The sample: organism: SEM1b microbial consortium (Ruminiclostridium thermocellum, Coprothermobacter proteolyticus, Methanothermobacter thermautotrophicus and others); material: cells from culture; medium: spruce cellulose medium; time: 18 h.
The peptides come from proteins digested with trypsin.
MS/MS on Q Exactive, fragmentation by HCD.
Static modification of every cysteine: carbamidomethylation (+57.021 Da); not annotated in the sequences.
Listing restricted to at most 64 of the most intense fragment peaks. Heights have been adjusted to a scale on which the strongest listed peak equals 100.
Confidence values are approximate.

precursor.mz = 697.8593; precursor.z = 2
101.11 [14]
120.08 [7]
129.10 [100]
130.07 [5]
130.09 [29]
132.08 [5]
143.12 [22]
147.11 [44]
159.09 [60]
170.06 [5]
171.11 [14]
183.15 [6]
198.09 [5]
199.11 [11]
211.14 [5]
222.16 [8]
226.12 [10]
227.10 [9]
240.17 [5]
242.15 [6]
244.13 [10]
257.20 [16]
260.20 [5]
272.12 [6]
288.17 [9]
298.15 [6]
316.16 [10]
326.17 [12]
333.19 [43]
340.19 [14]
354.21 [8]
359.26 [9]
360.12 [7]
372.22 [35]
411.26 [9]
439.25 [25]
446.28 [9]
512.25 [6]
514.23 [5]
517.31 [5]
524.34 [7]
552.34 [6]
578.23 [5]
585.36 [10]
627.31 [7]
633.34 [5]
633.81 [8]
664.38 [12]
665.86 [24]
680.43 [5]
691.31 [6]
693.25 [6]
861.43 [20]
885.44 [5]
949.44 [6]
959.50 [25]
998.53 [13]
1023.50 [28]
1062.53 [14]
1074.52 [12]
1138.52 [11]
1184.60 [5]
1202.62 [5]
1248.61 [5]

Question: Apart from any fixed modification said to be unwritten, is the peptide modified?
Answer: Yes. Modification entry: oxidation on M5.

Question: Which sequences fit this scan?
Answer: KKDPM[Oxidation]DFALWK
Conf.: 99%

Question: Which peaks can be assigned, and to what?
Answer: a1 = 101.11 | F immonium = 120.08 | y1-H2O = 129.10 | y1-NH3 = 130.09 | y1 = 147.11 | W immonium = 159.09 | b2-NH3 = 240.17 | internal-KD = 244.13 | b2 = 257.20 | y2-NH3 = 316.16 | y2 = 333.19 | b3-H2O = 354.21 | internal-DPM[Oxidation] = 360.12 | b3 = 372.22 | y3 = 446.28 | y8^2 = 512.25 | y4 = 517.31 | internal-PM[Oxidation]DFA = 578.23 | y10^2 = 633.81 | y5 = 664.38 | p-CH4SO^2 = 665.86 | internal-PM[Oxidation]DFAL = 691.31 | b8-CH4SO = 885.44 | b8 = 949.44 | y8-CH4SO = 959.50 | b9-CH4SO = 998.53 | y8 = 1023.50 | b9 = 1062.53 | y9-CH4SO = 1074.52 | y9 = 1138.52 | b10-CH4SO = 1184.60 | y10-CH4SO = 1202.62 | b10 = 1248.61

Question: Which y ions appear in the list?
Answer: y1, y2, y3, y4, y5, y8, y9 and y10.